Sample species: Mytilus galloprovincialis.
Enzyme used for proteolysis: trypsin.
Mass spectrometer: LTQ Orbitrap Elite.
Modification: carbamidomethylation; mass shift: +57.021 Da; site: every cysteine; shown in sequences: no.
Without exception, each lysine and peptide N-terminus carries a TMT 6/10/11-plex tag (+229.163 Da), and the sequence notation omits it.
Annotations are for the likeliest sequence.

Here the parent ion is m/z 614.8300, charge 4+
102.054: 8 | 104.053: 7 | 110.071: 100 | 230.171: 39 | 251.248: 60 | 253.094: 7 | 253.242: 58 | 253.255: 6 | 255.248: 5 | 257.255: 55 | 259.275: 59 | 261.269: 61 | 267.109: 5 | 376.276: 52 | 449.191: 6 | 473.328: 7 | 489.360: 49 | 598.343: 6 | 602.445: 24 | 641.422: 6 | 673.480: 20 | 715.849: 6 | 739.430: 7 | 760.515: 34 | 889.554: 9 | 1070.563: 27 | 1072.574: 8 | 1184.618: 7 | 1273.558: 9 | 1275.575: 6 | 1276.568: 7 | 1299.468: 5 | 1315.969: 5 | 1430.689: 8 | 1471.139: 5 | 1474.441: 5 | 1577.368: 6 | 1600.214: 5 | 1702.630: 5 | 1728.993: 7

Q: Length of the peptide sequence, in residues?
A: 17 amino acid residues.

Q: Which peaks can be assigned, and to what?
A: 376.28 = y1, 489.36 = y2, 602.45 = y3, 673.48 = y4, 760.52 = y5, 889.55 = y6, 1184.62 = b8, 1430.69 = b10, 715.85 = b10++, 739.43 = b4-NH3, 253.09 = DH internal, 267.11 = HE internal, 102.05 = imm E, 104.05 = imm M, 110.07 = imm H, 230.17 = cleaved tag

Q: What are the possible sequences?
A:
- LRQEAENNMDHESALIK (99%)

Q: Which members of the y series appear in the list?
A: y1, y2, y3, y4, y5 and y6.

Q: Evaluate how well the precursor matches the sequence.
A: We calculate m/z 614.8297, so the error is +0.6 ppm.

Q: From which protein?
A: Rootletin (MGAL_10B030738, A0A8B6DTX0), residues 243 to 259.

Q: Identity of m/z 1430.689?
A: The ion observed at m/z 1430.689 is b10. It represents the first 10 residues (LRQEAENNMD), charge 1+.